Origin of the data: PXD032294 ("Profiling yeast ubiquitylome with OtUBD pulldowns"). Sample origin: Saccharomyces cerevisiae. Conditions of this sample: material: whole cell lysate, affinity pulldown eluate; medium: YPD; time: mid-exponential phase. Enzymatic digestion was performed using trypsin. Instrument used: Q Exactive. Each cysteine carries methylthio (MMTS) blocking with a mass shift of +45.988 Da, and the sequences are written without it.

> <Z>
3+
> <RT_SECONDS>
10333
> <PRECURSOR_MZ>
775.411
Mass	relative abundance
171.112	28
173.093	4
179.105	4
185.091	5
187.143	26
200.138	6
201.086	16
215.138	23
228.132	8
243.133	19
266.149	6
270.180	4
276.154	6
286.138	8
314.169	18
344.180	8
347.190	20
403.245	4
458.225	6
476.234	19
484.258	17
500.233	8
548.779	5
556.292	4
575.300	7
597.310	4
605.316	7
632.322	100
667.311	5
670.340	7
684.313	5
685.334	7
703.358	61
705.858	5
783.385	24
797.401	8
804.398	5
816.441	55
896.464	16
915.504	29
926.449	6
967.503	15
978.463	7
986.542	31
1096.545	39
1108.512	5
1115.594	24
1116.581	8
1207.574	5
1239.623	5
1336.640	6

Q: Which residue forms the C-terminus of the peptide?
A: Lysine [K].

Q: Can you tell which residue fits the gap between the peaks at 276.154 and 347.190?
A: A gap of 71.036 fits alanine (A), residue mass 71.037.

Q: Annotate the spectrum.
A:
b2	171.112
b3	270.180
y2	276.154
int AVD	286.138
int LAE	314.169
y3	347.190
y4-H2O	458.225
y4	476.234
b5	500.233
b7	684.313
b8	783.385
b9	896.464
b10	967.503
b11	1096.545

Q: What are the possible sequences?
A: VAVDDPSVLAEVEAVLAGIEAEK - 95%